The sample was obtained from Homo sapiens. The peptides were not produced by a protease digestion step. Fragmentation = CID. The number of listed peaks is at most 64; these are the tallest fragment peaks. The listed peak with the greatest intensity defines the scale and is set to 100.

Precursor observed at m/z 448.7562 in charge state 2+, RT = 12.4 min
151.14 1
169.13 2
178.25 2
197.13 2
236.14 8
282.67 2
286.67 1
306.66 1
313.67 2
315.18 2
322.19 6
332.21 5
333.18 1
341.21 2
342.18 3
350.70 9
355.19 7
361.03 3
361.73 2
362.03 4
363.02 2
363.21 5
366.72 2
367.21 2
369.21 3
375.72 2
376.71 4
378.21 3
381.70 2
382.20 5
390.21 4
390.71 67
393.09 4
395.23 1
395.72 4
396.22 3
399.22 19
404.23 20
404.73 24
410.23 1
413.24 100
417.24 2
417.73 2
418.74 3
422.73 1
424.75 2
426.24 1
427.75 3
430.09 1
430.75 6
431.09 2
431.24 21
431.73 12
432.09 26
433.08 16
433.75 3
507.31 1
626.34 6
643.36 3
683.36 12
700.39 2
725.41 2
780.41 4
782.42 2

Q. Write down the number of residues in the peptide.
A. 9 residues.

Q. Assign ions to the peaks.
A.
  390.21 y4
  643.36 y6 +PR
  322.19 y6++
  700.39 y7 +G
  350.70 y7++
  399.22 y8++ +P
  197.13 b2 +VP
  507.31 b5 +GPR
  332.21 b6++ +R
  375.72 b7++ +S
  404.23 b8++ +G
  626.34 y6-NH3
  313.67 y6-NH3++
  683.36 y7-NH3
  342.18 y7-NH3++
  780.41 y8-NH3
  390.71 y8-NH3++
  236.14 b3-H2O
  366.72 b7-H2O++
  367.21 b7-NH3++
  395.23 b8-H2O++
  395.72 b8-NH3++
  169.13 a2

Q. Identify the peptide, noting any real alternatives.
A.
1. VPGPRRSGA	99%

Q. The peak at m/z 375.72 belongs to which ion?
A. The annotation at m/z 375.72 is b7++, which stands for the first 7 residues (VPGPRRS), charge 2+.

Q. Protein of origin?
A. Transmembrane 9 superfamily member 2 (TM9SF2, Q99805), residues 27 to 35.

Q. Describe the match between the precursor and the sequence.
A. The deviation from the calculated m/z of 448.7567 is -1.1 ppm.